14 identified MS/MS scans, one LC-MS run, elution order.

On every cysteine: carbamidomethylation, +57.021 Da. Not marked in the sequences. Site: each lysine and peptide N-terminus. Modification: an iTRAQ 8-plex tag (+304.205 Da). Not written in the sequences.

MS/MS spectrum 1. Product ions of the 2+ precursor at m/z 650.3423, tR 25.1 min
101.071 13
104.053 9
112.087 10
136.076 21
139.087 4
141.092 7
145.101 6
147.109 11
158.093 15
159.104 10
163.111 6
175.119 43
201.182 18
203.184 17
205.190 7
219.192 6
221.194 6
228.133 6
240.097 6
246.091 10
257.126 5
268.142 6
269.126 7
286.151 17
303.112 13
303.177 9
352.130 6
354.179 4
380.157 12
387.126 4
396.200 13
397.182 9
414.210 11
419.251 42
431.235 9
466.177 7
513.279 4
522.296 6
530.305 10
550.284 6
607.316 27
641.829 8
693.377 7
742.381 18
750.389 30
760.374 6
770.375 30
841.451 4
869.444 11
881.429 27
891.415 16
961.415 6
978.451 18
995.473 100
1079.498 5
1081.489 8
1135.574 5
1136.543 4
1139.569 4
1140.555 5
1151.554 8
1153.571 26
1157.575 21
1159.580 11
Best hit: NMGYVQQR
Assignment confidence: 99%
Molecular formula: C48[13C]7H90N17[15N]O16S
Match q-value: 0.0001
Protein match: Mitotic checkpoint protein BUB3 (BUB3, A0A8C2SJY5)
Residues: 166-173
Species: Capra hircus
Fragment annotation: y1 (175.119); y2 (303.177); y3 (431.235); y4 (530.305); y5 (693.377); y6 (750.389); y7 (881.429); b1 (419.251); b3 (607.316); b4 (770.375); b5 (869.444); y1-NH3 (158.093); y2-NH3 (286.151); y3-NH3 (414.210); y4-NH3 (513.279); a2 (522.296); a4 (742.381); a5 (841.451); precursor-NH3^2 (641.829); int VQ (228.133); int QQ (257.126); int MGY (352.130); imm. Q (101.071); imm. M (104.053); imm. R-NH3 (112.087); imm. Y (136.076)

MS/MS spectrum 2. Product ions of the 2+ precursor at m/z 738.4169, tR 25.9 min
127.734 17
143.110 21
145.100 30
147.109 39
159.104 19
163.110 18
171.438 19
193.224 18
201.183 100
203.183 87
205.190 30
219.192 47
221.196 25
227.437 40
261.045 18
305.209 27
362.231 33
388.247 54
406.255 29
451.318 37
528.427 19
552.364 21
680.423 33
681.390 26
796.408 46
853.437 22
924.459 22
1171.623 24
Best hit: TFQDGATK
Assignment confidence: 99%
Molecular formula: C51[13C]14H106N16[15N]2O20
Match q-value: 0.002
Fragment annotation: y1 (451.318); y2 (552.364); y4 (680.423); b1 (406.255); b3 (681.390); b4 (796.408); b5 (853.437); b6 (924.459)

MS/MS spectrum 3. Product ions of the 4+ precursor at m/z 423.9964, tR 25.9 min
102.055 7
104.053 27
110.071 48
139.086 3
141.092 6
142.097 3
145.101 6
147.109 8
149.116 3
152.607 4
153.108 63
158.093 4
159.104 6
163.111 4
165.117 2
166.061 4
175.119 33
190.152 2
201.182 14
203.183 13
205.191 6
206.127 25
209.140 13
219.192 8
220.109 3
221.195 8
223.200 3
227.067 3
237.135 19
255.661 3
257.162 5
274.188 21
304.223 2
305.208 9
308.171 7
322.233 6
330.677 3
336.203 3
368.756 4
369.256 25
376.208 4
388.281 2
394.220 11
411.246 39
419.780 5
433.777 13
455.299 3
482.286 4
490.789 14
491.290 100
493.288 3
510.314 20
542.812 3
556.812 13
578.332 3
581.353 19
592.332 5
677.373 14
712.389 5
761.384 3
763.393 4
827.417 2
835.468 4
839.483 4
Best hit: KEDMAVHVR
Assignment confidence: 99%
Molecular formula: C59[13C]14H125N21[15N]2O20S
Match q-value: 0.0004
Protein match: HECT-type E3 ubiquitin transferase (HUWE1, A0A452FFI7)
Residues: 3986-3994
Species: Capra hircus
Fragment annotation: y1 (175.119); y2 (274.188); y3 (411.246); y3^2 (206.127); y4 (510.314); y4^2 (255.661); y5 (581.353); y6 (712.389); y7 (827.417); b1^2 (369.256); b2^2 (433.777); b3^2 (491.290); b4^2 (556.812); b5^2 (592.332); y1-NH3 (158.093); y2-NH3 (257.162); y3-NH3 (394.220); y4-NH3 (493.288); b3-H2O^2 (482.286); int VH-CO (209.140); int VH (237.135); int AVH (308.171); int VHV (336.203); imm. E (102.055); imm. M (104.053); imm. H (110.071)

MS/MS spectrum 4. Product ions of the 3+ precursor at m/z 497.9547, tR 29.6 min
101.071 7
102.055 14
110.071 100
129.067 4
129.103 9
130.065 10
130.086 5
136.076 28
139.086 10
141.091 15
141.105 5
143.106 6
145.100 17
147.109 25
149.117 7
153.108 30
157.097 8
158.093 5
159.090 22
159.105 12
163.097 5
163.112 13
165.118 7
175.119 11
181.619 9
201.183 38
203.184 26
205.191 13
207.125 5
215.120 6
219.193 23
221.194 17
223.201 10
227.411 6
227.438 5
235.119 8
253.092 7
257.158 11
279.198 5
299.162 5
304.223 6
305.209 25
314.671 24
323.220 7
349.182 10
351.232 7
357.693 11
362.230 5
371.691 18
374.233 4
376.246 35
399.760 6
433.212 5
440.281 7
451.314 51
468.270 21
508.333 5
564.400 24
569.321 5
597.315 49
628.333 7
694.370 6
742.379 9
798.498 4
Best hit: AHDNWLK
Assignment confidence: 98%
Molecular formula: C54[13C]14H106N18[15N]2O17
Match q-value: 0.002
Fragment annotation: y1 (451.314); y2 (564.400); b1 (376.246); b2^2 (257.158); b3 (628.333); b3^2 (314.671); b4 (742.379); b4^2 (371.691); imm. H (110.071); imm. W (159.090); whole tag (305.209)

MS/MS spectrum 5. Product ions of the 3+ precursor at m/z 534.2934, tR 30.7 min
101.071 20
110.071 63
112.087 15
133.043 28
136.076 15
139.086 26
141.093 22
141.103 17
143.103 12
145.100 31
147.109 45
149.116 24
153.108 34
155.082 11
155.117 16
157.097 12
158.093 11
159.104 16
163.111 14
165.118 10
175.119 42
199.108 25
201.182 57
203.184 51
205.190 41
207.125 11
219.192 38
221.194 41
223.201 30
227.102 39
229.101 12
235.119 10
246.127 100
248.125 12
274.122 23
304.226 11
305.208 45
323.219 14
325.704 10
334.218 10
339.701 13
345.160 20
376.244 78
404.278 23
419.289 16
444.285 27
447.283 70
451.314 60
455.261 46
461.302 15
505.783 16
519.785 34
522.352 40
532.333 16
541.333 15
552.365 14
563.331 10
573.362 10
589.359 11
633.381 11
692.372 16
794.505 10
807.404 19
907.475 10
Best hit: RPHVDEFLQR
Assignment confidence: 90%
Molecular formula: C64[13C]7H113N22[15N]O19
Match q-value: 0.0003
Fragment annotation: y1 (175.119); y4 (563.331); y5 (692.372); y6 (807.404); b5^2 (455.261); b6^2 (519.785); y1-NH3 (158.093); b2-NH3 (541.333); b3-NH3^2 (339.701); imm. Q (101.071); imm. H (110.071); imm. R-NH3 (112.087)

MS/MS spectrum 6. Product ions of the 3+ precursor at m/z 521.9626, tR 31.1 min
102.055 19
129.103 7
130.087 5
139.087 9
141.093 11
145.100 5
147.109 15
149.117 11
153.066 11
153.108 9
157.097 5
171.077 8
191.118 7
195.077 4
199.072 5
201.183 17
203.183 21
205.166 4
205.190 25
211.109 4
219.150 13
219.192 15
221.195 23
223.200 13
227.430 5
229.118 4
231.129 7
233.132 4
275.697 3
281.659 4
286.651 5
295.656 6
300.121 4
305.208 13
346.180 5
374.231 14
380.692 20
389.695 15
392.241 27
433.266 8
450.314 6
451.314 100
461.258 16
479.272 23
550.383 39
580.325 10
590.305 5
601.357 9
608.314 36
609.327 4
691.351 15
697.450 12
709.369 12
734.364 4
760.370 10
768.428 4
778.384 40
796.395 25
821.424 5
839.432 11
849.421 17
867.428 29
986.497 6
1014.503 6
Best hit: SSETSAFVK
Assignment confidence: 99%
Molecular formula: C55[13C]14H114N16[15N]2O22
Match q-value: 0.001
Fragment annotation: y1 (451.314); y2 (550.383); y2^2 (275.697); y3 (697.450); b1 (392.241); b2 (479.272); b3 (608.314); b4 (709.369); b5 (796.395); b6 (867.428); b7 (1014.503); b2-H2O (461.258); b3-H2O (590.305); b4-H2O (691.351); b5-H2O (778.384); b6-H2O (849.421); a3 (580.325); a6 (839.432); a7 (986.497); imm. E (102.055); whole tag (305.208)

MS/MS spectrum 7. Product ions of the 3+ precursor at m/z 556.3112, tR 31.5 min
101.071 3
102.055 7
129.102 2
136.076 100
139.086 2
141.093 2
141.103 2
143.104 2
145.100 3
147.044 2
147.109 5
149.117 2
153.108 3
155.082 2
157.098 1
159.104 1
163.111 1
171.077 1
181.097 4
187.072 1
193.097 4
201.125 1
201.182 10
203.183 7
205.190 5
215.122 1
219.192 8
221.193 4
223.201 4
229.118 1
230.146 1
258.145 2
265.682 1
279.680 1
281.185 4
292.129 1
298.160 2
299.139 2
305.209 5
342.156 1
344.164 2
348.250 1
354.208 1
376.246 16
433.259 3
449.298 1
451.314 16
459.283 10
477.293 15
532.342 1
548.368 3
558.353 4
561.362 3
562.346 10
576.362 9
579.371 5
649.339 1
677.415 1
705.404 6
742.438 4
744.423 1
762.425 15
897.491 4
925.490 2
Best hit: ATVEGYYQK
Assignment confidence: 99%
Molecular formula: C62[13C]14H119N17[15N]2O22
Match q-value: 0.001
Fragment annotation: y1 (451.314); y2 (579.371); y3 (742.438); b1 (376.246); b2 (477.293); b3 (576.362); b4 (705.404); b5 (762.425); b6 (925.490); y2-H2O (561.362); y2-NH3 (562.346); b2-H2O (459.283); b3-H2O (558.353); b5-H2O (744.423); a1 (348.250); a2 (449.298); a3 (548.368); a6 (897.491); int EG (187.072); int VE (229.118); int YQ (292.129); imm. Q (101.071); imm. E (102.055); imm. Y (136.076); whole tag (305.209)

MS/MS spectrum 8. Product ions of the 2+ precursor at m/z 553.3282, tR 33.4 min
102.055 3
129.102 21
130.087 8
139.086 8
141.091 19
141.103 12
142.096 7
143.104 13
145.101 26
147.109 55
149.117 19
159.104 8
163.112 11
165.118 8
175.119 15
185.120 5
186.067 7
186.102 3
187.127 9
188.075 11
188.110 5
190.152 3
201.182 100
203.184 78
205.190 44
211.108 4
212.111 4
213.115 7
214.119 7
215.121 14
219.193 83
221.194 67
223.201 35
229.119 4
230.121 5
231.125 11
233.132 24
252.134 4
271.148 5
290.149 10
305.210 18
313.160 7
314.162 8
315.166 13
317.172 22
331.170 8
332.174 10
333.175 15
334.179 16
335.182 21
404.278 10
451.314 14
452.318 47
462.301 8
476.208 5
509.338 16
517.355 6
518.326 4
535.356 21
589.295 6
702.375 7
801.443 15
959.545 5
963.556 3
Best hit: VILGEDR
Assignment confidence: 90%
Molecular formula: C41[13C]7H84N13[15N]O15
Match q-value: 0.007
Protein match: Transcription elongation factor SPT5 (SUPT5H, A0A452FVL0)
Residues: 1043-1049
Species: Capra hircus
Fragment annotation: y1 (175.119); y2 (290.149); y4 (476.208); y5 (589.295); y6 (702.375); b1 (404.278); b2 (517.355); imm. E (102.055); whole tag (305.210)

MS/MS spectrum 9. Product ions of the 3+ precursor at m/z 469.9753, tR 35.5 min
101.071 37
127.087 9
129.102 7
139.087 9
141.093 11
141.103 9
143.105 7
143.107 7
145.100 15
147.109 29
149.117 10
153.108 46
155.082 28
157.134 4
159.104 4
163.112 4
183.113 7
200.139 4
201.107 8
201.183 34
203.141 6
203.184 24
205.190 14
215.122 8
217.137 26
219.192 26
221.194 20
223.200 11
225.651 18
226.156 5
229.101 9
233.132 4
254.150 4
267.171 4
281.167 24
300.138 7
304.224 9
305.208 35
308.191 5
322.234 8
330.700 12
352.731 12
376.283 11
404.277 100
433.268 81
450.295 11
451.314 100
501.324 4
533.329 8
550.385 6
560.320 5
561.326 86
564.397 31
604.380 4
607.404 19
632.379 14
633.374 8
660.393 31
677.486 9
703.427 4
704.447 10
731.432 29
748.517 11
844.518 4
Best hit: QQVALLK
Assignment confidence: 99%
Molecular formula: C50[13C]14H114N16[15N]2O16
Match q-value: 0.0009
Fragment annotation: y1 (451.314); y2 (564.397); y3 (677.486); y4 (748.517); b1 (433.268); b2 (561.326); b3 (660.393); b4 (731.432); b5 (844.518); a2 (533.329); imm. Q (101.071); whole tag (305.208)

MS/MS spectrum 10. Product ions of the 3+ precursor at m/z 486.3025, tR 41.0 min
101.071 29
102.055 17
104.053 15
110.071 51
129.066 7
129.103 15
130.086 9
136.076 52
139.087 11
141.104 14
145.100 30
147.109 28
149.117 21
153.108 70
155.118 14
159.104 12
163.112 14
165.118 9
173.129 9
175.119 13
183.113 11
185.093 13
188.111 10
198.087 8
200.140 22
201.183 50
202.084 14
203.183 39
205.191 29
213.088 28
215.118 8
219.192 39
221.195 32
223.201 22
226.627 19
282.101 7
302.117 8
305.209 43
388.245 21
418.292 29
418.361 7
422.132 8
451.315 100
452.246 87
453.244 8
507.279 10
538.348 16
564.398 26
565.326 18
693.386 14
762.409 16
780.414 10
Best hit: M[Oxidation]LQSLIK
Assignment confidence: 99%
Molecular formula: C51[13C]14H117N15[15N]2O17S
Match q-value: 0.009
Fragment annotation: y1 (451.315); y2 (564.398); b1 (452.246); b2 (565.326); b3 (693.386); b4 (780.414); b4-H2O (762.409); imm. Q (101.071); imm. M (104.053); whole tag (305.209)

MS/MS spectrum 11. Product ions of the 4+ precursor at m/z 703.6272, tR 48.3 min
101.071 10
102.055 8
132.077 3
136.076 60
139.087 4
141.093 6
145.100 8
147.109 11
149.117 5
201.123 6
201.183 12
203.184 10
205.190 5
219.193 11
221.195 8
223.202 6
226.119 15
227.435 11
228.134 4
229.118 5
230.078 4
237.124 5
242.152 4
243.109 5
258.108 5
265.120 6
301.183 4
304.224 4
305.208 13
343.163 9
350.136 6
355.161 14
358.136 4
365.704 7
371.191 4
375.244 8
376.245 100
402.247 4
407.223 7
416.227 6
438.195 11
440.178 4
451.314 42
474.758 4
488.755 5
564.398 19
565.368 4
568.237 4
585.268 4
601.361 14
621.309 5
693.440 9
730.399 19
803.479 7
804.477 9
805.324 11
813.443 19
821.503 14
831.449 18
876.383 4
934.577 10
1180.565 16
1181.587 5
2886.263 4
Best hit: APQETYADIGGLDNQIQEIK
Assignment confidence: 99%
Molecular formula: C109[13C]14H199N31[15N]2O41
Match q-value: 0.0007
Fragment annotation: y1 (451.314); y2 (564.398); y3 (693.440); y4 (821.503); y5 (934.577); b1 (376.245); b3 (601.361); b4 (730.399); b5 (831.449); b8 (1180.565); y4-H2O (803.479); y4-NH3 (804.477); y4-H2O^2 (402.247); b5-H2O (813.443); int DI-CO (201.123); int PQ (226.119); int IGG (228.134); int DI (229.118); int NQ (243.109); int QE (258.108); int PQE (355.161); int DNQ (358.136); int IQE (371.191); imm. Q (101.071); imm. E (102.055); imm. Y (136.076); whole tag (305.208)

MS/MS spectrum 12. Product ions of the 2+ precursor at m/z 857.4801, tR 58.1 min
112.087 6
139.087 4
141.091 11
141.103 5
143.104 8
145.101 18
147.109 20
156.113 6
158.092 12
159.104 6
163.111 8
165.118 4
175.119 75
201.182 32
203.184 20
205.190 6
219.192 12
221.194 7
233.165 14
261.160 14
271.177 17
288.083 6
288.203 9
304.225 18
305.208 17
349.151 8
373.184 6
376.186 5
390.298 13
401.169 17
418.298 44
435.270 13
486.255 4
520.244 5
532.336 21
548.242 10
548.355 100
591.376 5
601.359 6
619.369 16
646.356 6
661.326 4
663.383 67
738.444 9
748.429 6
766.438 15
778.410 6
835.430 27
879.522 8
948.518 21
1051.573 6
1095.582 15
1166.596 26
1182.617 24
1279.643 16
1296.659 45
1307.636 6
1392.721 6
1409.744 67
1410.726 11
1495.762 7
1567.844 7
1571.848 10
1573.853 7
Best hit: LNSFLGDDIFLR
Assignment confidence: 99%
Molecular formula: C72[13C]7H124N19[15N]O22
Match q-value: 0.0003
Fragment annotation: y1 (175.119); y2 (288.203); y3 (435.270); y4 (548.355); y5 (663.383); y6 (778.410); y7 (835.430); y8 (948.518); y9 (1095.582); y10 (1182.617); y11 (1296.659); b1 (418.298); b2 (532.336); b3 (619.369); b4 (766.438); b5 (879.522); b7 (1051.573); b8 (1166.596); y1-NH3 (158.092); y2-NH3 (271.177); y5-NH3 (646.356); y11-NH3 (1279.643); b3-H2O (601.359); b4-H2O (748.429); a1 (390.298); a3 (591.376); a4 (738.444); int FL-CO (233.165); int FL (261.160); int GDD (288.083); int NSF (349.151); int DIF (376.186); int LGDD (401.169); imm. R-NH3 (112.087)

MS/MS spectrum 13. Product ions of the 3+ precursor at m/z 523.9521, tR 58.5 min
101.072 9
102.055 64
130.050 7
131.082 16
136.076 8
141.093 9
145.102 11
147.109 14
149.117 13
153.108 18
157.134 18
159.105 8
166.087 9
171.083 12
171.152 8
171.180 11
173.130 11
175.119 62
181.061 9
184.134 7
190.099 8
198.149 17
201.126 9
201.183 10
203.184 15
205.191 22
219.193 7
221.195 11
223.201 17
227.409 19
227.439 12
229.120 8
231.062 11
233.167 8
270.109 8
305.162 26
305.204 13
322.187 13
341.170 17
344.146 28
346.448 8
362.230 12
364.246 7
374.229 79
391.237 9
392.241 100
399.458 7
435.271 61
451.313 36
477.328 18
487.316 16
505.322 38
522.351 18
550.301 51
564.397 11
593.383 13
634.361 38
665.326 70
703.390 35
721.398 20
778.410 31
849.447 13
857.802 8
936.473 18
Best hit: SIESALDDLFR
Assignment confidence: 99%
Molecular formula: C62[13C]7H112N17[15N]O23
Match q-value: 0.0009
Protein match: Agrin (AGRN, A0A452DTQ8)
Residues: 1167-1177
Species: Capra hircus
Fragment annotation: y1 (175.119); y2 (322.187); y3 (435.271); y4 (550.301); y5 (665.326); y6 (778.410); y7 (849.447); y8 (936.473); b1 (392.241); b2 (505.322); b3 (634.361); b4 (721.398); y2-NH3 (305.162); b2-H2O (487.316); b4-H2O (703.390); a1 (364.246); a2 (477.328); int LD (229.120); int DD (231.062); int LDD (344.146); imm. E (102.055)

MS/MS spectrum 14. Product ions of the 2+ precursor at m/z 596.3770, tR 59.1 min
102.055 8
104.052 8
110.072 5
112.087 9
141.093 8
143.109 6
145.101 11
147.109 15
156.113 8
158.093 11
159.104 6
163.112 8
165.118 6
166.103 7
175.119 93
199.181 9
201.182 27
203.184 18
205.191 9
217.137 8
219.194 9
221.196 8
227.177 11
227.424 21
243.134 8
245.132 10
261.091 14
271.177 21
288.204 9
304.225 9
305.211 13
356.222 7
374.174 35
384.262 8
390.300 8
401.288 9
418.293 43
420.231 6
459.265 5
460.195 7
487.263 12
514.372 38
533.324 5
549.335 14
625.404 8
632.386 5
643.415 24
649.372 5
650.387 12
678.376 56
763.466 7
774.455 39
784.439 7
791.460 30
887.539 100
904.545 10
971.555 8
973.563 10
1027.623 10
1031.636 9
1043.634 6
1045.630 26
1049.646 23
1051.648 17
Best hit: LMELLLR
Assignment confidence: 95%
Molecular formula: C47[13C]7H98N13[15N]O13S
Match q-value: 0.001
Fragment annotation: y1 (175.119); y2 (288.204); y3 (401.288); y4 (514.372); y5 (643.415); y6 (774.455); b1 (418.293); b2 (549.335); b3 (678.376); b4 (791.460); b5 (904.545); y1-NH3 (158.093); y2-NH3 (271.177); y3-NH3 (384.262); y5-H2O (625.404); a1 (390.300); a3 (650.387); a4 (763.466); int LL-CO (199.181); int LL (227.177); int EL (243.134); int ME (261.091); int MEL (374.174); imm. E (102.055); imm. M (104.052); imm. R-NH3 (112.087); whole tag (305.211)

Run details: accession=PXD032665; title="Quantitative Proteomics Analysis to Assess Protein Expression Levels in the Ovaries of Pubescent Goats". The sample is from Capra hircus. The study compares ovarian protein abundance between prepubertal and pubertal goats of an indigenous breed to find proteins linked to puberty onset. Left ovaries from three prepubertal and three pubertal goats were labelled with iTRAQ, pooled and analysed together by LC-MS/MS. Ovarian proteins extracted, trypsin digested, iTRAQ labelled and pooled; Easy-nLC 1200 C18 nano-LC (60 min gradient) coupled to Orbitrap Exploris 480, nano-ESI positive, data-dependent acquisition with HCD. The sample: strain: Anhui white goat; material: ovary; itraq mix: prepubertal and pubertal ovaries. Cleavage enzyme: trypsin.